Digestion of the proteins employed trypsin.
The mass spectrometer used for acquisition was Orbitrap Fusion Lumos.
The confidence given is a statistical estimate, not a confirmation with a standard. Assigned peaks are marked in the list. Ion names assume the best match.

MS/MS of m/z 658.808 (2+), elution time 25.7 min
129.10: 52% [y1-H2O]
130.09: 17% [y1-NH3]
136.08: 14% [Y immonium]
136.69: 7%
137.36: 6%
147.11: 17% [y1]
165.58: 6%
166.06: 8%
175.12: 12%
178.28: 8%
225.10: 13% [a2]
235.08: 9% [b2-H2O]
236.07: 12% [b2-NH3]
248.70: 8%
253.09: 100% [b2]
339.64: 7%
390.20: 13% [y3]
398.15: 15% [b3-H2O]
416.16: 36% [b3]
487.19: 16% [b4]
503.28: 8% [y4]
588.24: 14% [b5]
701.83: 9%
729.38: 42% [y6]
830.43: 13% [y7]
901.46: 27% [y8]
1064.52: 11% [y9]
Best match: N(+0.98)HYATPEINEK
Probability: 0.99
Runners-up: none found
Molecular formula: C57H85N15O21; Explained intensity: 86%; Observed mass: 1315.601 Da; Residues whose order the peaks leave open: N1-H2, P6-E7, N9-E10